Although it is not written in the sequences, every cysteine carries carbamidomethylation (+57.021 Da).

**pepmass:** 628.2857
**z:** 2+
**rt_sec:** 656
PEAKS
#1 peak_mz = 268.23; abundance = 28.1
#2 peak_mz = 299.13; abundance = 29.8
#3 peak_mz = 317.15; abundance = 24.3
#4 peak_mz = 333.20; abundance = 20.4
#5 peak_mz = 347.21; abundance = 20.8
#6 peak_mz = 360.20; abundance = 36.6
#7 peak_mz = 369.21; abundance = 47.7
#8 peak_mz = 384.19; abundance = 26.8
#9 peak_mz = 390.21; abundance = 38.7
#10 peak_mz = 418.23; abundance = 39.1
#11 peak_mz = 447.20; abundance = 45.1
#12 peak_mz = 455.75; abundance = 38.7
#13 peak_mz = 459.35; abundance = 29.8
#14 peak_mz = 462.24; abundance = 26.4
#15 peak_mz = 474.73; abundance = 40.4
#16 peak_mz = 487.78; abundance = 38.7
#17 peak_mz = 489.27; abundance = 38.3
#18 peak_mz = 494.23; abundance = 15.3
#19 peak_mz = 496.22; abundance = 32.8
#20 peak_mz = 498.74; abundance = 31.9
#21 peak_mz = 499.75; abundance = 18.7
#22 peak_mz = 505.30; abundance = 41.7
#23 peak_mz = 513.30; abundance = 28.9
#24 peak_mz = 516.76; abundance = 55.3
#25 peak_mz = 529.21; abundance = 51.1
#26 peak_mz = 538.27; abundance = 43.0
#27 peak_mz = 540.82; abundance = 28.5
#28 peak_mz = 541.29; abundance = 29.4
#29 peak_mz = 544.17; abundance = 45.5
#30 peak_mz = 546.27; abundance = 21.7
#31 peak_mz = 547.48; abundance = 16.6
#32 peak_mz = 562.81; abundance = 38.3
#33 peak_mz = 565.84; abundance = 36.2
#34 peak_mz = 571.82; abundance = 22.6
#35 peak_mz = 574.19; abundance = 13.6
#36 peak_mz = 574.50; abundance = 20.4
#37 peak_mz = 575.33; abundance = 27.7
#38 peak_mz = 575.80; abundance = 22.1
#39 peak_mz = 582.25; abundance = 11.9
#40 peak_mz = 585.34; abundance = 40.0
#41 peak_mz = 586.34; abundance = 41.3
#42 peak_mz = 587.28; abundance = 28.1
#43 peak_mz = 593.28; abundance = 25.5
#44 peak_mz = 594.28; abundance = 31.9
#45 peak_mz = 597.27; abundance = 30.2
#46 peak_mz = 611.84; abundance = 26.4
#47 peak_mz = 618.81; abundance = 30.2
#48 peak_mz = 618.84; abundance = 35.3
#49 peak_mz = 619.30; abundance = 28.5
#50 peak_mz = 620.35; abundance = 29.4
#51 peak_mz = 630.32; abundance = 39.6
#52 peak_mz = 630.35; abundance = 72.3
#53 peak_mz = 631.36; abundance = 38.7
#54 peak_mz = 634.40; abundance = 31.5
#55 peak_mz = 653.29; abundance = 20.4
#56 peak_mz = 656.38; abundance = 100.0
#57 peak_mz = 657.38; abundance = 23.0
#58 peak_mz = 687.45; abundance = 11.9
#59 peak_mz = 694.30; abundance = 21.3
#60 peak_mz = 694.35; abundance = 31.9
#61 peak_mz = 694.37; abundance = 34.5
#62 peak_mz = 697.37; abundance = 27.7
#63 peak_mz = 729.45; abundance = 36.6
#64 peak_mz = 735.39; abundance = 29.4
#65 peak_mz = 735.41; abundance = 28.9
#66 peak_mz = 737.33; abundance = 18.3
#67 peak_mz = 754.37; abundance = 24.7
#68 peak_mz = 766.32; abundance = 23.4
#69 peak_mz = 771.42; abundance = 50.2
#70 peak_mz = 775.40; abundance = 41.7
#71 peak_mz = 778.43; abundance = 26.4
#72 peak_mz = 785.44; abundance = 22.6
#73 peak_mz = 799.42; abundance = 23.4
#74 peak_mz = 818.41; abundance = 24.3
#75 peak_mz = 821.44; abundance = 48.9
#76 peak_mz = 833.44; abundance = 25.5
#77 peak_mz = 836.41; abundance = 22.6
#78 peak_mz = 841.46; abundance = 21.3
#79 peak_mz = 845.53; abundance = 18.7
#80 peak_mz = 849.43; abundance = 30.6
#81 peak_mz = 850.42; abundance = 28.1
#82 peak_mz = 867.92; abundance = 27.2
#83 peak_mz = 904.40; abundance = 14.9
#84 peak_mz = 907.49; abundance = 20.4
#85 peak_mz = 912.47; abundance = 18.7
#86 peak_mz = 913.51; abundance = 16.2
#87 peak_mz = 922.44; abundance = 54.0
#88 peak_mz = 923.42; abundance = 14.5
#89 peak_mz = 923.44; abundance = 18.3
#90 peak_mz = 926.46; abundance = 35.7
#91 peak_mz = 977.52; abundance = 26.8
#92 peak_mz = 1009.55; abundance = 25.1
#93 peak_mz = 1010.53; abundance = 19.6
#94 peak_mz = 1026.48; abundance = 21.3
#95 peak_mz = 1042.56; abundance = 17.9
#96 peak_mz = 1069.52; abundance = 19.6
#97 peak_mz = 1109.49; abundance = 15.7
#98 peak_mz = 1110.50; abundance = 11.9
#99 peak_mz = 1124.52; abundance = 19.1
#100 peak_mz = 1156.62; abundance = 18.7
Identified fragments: y3+ (333.20); y4+ (496.22); y8++ (513.30); parent-H2O++ (619.30); y7+ (912.47); b9+ (1109.49); b9+ M+1 (1110.50)
Rank 1: DDIMREYGEK (90%)
Modified residues: none | Share of listed intensity explained: 5% | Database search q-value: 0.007 | Observed mass: 1254.557 Da | Stretches of unproven order: M4-E6, G8-E9

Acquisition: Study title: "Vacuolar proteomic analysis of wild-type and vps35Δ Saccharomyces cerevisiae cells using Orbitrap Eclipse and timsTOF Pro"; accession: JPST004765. Organism of origin: Saccharomyces cerevisiae. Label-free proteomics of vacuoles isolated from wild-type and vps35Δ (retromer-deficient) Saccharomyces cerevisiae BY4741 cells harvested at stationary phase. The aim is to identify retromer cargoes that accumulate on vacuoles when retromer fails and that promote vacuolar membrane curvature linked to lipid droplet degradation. Recorded for this sample: strain: BY4741; material: isolated vacuoles; genotype: vps35 deletion; time: stationary phase. The proteins were cleaved with trypsin. Expect fragment mass errors of up to 0.5 m/z.